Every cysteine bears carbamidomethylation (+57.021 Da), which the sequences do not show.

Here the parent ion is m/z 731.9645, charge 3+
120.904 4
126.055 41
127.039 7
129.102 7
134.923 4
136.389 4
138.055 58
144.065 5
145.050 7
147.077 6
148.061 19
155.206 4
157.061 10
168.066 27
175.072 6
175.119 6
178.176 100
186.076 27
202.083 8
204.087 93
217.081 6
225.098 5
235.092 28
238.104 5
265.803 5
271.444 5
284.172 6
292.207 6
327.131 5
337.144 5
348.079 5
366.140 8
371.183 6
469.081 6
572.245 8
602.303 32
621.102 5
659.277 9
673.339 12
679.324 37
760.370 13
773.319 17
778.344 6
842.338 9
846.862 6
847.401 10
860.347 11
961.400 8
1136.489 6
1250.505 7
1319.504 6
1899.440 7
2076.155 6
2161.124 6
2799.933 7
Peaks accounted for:
* 148.061 = y1 +E
* 235.092 = y2 +S
* 572.245 = b6
* 659.277 = b7 +S
* 773.319 = b8 +N
* 860.347 = b9 +S
* 961.400 = b10 +T
* 217.081 = y2-H2O
* 842.338 = b9-H2O
* 1319.504 = b14-NH3
Call: REDGGGSNSTSSNSTSSSSSSSE, probable
Mods: none
Theoretical neutral mass: 2192.8537 Da
Precursor mass error: +8.2 ppm
Matched intensity: 16%
Bond coverage: 7 of 22
Protein: Multiple epidermal growth factor-like domains protein 10 (Megf10, Q6DIB5)
Location: 1125-1147
Taxon: Mus musculus
Observed mass: 2192.872 Da
Order not shown by the fragments: R1-G6, S11-S21

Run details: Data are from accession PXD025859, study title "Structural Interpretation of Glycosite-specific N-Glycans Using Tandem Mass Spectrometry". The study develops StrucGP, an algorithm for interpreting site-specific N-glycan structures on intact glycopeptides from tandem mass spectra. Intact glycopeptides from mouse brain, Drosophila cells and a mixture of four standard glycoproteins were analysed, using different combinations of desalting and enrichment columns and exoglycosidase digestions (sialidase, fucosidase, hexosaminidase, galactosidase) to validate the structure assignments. Experimental condition: organism: Mus musculus; material: brain; treatment: untreated; extract: MAX glycopeptide enrichment. Cleaved with trypsin. Acquisition: HCD on Orbitrap Fusion Lumos.